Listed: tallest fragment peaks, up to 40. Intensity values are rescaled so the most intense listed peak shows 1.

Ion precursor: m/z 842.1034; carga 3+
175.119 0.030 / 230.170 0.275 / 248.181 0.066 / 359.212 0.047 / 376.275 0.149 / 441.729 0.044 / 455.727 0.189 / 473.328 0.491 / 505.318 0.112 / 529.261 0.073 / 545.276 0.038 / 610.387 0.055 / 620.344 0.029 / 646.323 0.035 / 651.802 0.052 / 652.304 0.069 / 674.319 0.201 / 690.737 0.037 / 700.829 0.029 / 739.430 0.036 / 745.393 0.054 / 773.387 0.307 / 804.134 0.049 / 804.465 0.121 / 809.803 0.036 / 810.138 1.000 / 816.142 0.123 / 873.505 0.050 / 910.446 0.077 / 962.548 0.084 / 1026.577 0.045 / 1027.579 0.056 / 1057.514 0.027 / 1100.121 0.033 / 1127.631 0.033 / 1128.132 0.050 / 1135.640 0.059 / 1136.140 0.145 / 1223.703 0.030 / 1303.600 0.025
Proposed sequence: (tmt)-EGEEVHFMNPVSTVEHPK(tmt) (99%)
Modifications: a TMT 6/10/11-plex tag on the N-terminus and a TMT 6/10/11-plex tag on K18
Precursor mass error: +2.0 ppm
Share of listed intensity explained: 51%
Source protein: Dynein heavy chain, cytoplasmic (Dhc64C, P37276)
Organism: Drosophila melanogaster
Precursor neutral mass: 2523.288 Da
Ions assigned:
175.119 0.030 none / 230.170 0.275 intact tag / 248.181 0.066 none / 359.212 0.047 b1 / 376.275 0.149 y1 / 441.729 0.044 none / 455.727 0.189 b6(2+) / 473.328 0.491 y2 / 505.318 0.112 none / 529.261 0.073 b7(2+) / 545.276 0.038 b3 / 610.387 0.055 y3 / 620.344 0.029 none / 646.323 0.035 a4 / 651.802 0.052 b9(2+) / 652.304 0.069 b9(2+) isotope / 674.319 0.201 b4 / 690.737 0.037 none / 700.829 0.029 none / 739.430 0.036 y4 / 745.393 0.054 a5 / 773.387 0.307 b5 / 804.134 0.049 none / 804.465 0.121 none / 809.803 0.036 none / 810.138 1.000 none / 816.142 0.123 none / 873.505 0.050 none / 910.446 0.077 b6 / 962.548 0.084 none / 1026.577 0.045 y7 / 1027.579 0.056 y7 isotope / 1057.514 0.027 b7 / 1100.121 0.033 none / 1127.631 0.033 none / 1128.132 0.050 none / 1135.640 0.059 none / 1136.140 0.145 none / 1223.703 0.030 none / 1303.600 0.025 none

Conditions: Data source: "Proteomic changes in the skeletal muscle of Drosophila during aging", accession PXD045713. Organism(s): Drosophila melanogaster. The sample: run type: fraction series; strain: w1118; material: thorax (skeletal muscle), male; mixed conditions: age 1 week and 8 weeks; fraction: 7. Enzyme used for proteolysis: trypsin. The fragmentation method was HCD, and the measurements were made on Orbitrap Fusion.